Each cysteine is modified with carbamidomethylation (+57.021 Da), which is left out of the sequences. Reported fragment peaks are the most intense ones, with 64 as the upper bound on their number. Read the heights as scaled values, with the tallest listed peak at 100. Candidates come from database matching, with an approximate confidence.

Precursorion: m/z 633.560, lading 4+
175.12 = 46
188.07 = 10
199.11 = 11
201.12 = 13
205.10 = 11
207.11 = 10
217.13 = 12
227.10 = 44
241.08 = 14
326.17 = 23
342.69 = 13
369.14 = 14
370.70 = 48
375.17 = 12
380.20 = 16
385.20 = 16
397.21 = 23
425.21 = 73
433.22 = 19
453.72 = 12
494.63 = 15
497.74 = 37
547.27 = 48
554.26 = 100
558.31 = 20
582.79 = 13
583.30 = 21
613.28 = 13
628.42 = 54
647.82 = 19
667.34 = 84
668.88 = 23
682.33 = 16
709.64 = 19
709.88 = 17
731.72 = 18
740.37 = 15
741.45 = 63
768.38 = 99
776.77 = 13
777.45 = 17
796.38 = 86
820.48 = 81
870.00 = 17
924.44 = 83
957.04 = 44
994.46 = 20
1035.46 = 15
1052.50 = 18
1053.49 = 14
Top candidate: HK[+114.0429]GSPFPEVAESVQQELESYR, 99%
Theoretical neutral mass: 2530.2088 Da; Intensity explained: 57%; Bond coverage: 13 of 20; Source protein: Sec1 family domain-containing protein 1 (Scfd1, Q8BRF7); Residues: 326-346; Observed mass: 2530.211 Da
Identified fragments:
175.12 = 46 y1
188.07 = 10 n/a
199.11 = 11 internal PE-CO
201.12 = 13 n/a
205.10 = 11 n/a
207.11 = 10 n/a
217.13 = 12 n/a
227.10 = 44 internal PE
241.08 = 14 n/a
326.17 = 23 internal PEV
342.69 = 13 n/a
369.14 = 14 n/a
370.70 = 48 n/a
375.17 = 12 n/a
380.20 = 16 b2
385.20 = 16 n/a
397.21 = 23 internal PEVA
425.21 = 73 y3
433.22 = 19 b7^2+
453.72 = 12 y7-H2O^2+
494.63 = 15 n/a
497.74 = 37 b8^2+
547.27 = 48 b9^2+
554.26 = 100 y4
558.31 = 20 n/a
582.79 = 13 b10^2+
583.30 = 21 n/a
613.28 = 13 internal PEVAES
628.42 = 54 n/a
647.82 = 19 n/a
667.34 = 84 y5
668.88 = 23 n/a
682.33 = 16 n/a
709.64 = 19 n/a
709.88 = 17 n/a
731.72 = 18 n/a
740.37 = 15 b13^2+
741.45 = 63 n/a
768.38 = 99 b6
776.77 = 13 n/a
777.45 = 17 n/a
796.38 = 86 y6
820.48 = 81 n/a
870.00 = 17 n/a
924.44 = 83 y7
957.04 = 44 n/a
994.46 = 20 n/a
1035.46 = 15 y8-NH3
1052.50 = 18 y8
1053.49 = 14 n/a

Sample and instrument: Source organism: Mus musculus. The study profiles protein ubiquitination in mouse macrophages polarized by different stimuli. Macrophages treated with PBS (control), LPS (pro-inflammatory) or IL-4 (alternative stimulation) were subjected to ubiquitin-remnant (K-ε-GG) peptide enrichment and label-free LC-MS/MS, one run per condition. Sample details: material: macrophages; treatment: lipopolysaccharide; extract: K-ε-GG ubiquitin remnant peptide enrichment. For digestion, trypsin was used. Fragmentation was carried out by HCD, with Q Exactive as the instrument.